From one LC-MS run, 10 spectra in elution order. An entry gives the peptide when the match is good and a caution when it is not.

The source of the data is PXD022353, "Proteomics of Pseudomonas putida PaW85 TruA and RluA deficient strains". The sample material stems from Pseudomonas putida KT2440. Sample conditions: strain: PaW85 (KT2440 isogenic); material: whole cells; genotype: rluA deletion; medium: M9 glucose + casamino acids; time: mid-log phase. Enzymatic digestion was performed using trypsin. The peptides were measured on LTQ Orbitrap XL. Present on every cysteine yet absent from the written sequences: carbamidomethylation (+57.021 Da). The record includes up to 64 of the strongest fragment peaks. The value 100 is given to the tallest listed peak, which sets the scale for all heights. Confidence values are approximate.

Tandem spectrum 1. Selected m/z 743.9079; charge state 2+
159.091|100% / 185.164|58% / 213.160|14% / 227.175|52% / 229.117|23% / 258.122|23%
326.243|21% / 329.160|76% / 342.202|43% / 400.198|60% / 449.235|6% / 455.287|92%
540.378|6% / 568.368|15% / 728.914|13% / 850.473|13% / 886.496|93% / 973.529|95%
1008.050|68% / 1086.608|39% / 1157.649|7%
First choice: AAWALSPVQINTSK at M+1
P(correct): 0.90
Other possibilities: none close
Modified residues: none; Share of listed intensity explained: 54%; Protein match: Acyl-homoserine lactone acylase QuiP (quiP, Q88NU6)
Peak annotations: imm(W) = 159.09, int. AW = 258.12, b3 = 329.16, b4 = 400.20, y4 = 449.24, y8 = 886.50, y9 = 973.53, y10 = 1086.61, y11 = 1157.65

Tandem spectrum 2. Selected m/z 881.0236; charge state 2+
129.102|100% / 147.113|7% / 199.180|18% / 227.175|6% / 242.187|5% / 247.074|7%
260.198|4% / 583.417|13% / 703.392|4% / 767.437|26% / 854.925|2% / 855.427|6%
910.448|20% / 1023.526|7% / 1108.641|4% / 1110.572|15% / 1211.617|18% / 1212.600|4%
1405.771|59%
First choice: IIKPAEGAYAYPLLIK at M+1
P(correct): 0.55
Other possibilities: IIKPAEGAYSFPLLIK at M+1, 0.35
Peak annotations for the first candidate: y1-H2O = 129.10, y1 = 147.11, a2 = 199.18, b2 = 227.18, y2-H2O = 242.19, y2 = 260.20, y5 = 583.42, y13^2 = 703.39, y14^2 = 767.44, y10 = 1108.64, y13 = 1405.77

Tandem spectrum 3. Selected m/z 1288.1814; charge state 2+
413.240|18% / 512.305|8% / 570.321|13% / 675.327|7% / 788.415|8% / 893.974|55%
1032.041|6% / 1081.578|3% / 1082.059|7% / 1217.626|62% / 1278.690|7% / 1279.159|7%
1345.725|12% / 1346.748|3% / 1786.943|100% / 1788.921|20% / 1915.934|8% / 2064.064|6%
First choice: AIIDVFEPGSTVKPISMSAALQSGR at M+1
P(correct): 0.40
Other possibilities: AIIDVFEPGSTVKPLSMSAALQSGR at M+1, 0.20
Peak annotations for the first candidate: b4 = 413.24, b5 = 512.31, int. PGSTVK = 570.32, b7 = 788.42, y18^2 = 893.97, y20^2 = 1032.04, y21^2 = 1081.58, y12 = 1217.63, precursor-H2O^2 = 1278.69, precursor-NH3^2 = 1279.16, y13 = 1345.73, y18 = 1786.94

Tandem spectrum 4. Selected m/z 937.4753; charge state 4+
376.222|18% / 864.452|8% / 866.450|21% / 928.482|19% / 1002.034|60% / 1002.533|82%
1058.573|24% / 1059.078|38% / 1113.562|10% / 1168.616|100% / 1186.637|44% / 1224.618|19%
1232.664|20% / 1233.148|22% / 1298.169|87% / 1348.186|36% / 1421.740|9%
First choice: VLYASADGQFVMQGYLFQIQDGKPVNLTEKTER at M+1
P(correct): 0.65
Other possibilities: VLYASADGQFVMQ(+0.98)GYLFQIQDGKPVNLTEKTER, 0.15; VLYASADGQ(+0.98)FVMQGYLFQIQDGKPVNLTEKTER, 0.05
Protein match: Thiol:disulfide interchange protein (dsbC, Q88MU9)
Peak annotations for the first candidate: b3 = 376.22, y15^2 = 864.45, y16^2 = 928.48, y17^2 = 1002.03, y17^2+i = 1002.53, y18^2 = 1058.57, y18^2+i = 1059.08, y20^2 = 1168.62, y10 = 1186.64, y21^2 = 1232.66, y22^2 = 1298.17

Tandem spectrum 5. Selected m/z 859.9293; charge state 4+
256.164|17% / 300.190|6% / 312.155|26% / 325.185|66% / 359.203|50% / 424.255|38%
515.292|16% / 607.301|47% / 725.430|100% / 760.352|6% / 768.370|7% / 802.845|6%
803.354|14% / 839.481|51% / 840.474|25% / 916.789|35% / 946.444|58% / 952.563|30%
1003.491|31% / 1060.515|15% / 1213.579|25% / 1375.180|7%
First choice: ASAGLILSEATSVSPM(+15.99)GVGYPDTPGIWNDEQVR at M+3
P(correct): 0.60
Other possibilities: none close
Peak annotations: y10^2 = 607.30, y6 = 760.35, y7 = 946.44, y10 = 1213.58

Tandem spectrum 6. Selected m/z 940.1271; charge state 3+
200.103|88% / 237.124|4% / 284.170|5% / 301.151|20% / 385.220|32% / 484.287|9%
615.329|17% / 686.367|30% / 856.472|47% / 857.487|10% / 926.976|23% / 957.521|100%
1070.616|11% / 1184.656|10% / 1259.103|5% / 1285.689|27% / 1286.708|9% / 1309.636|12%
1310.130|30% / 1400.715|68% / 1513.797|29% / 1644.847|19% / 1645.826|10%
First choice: AQTSSAANWQQMIDTNITGLAMVTHK at M+1
P(correct): 0.98
Other possibilities: none close
Modified residues: none; Share of listed intensity explained: 91%; Protein match: NADP-dependent dehydrogenase HI_1430 (PP_0488, Q88QK2)
Peak annotations: b2 = 200.10, y2 = 284.17, b3 = 301.15, y3 = 385.22, y4 = 484.29, y5 = 615.33, y6 = 686.37, y8 = 856.47, y9 = 957.52, y10 = 1070.62, y11 = 1184.66, y23^2 = 1259.10, y12 = 1285.69, y24^2 = 1309.64, y24^2+i = 1310.13, y13 = 1400.72, y14 = 1513.80, y15 = 1644.85

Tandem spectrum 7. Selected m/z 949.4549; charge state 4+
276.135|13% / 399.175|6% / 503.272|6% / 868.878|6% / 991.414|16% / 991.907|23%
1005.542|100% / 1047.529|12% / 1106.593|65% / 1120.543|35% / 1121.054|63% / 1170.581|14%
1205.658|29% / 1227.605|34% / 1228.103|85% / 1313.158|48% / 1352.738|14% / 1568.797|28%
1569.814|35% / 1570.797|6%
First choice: DHFQSLQQHWDANEMDKISEFVTPQMLEFLK at M+3
P(correct): 0.60
Other possibilities: none close
Peak annotations: int. FQ = 276.14, y8^2 = 503.27, b14^2 = 868.88, b16^2 = 991.91, y8 = 1005.54, y9 = 1106.59, y10 = 1205.66, y11 = 1352.74, y13 = 1568.80, y13+i = 1569.81

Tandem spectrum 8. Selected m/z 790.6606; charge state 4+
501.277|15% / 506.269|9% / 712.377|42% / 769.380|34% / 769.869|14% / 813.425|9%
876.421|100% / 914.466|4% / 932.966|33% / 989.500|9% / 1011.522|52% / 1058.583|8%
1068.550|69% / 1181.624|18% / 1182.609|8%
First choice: RLVKN(+0.98)DFMAAFNEVDIILGPTTPNPAWK at M+1
P(correct): 0.50
Other possibilities: RLVKNDFMAAFN(+0.98)EVDIILGPTTPNPAWK at M+1, 0.40
Protein match: Glutamyl-tRNA(Gln) amidotransferase subunit A (gatA, A0A2C5W9P4)
Peak annotations for the first candidate: y4 = 501.28, y9^2 = 506.27, y6 = 712.38, b13^2 = 769.38, y7 = 813.43, b15^2 = 876.42, y8 = 914.47, b16^2 = 932.97, b17^2 = 989.50, y9 = 1011.52, y10 = 1068.55, y11 = 1181.62

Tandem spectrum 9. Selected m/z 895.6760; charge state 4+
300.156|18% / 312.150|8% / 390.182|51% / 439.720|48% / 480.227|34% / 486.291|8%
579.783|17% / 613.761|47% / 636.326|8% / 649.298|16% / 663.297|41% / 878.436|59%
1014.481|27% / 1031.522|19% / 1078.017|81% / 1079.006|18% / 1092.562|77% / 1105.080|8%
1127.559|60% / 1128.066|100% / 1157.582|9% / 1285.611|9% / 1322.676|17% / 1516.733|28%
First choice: RDAHPMAVMCGVVGALSAFYHDSLDINNPQHR at M+1
P(correct): 0.60
Other possibilities: none close
Peak annotations: b7^2 = 390.18, b8^2 = 439.72, b4 = 480.23, b11^2 = 613.76, b12^2 = 663.30, b8 = 878.44, y19^2 = 1078.02, y20^2 = 1127.56, y20^2+i = 1128.07, y23^2 = 1285.61

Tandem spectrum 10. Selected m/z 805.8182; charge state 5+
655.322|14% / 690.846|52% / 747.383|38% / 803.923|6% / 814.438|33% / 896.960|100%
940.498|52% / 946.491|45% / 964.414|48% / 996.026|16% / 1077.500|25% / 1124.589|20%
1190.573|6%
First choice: LSMAGLEVDSVTPAAGQFSGIVVGEILATEQHPDADKLR at M+3
P(correct): 0.90
Other possibilities: none close
Modified residues: none; Share of listed intensity explained: 84%; Protein match: Phenylalanine--tRNA ligase beta subunit (pheT, Q88K22)
Peak annotations: y11^2 = 655.32, y12^2 = 690.85, y13^2 = 747.38, y14^2 = 803.92, y7 = 814.44, y16^2 = 896.96, y27^3 = 940.50, y17^2 = 946.49, y18^2 = 996.03, y21^2 = 1124.59, y10-H2O = 1190.57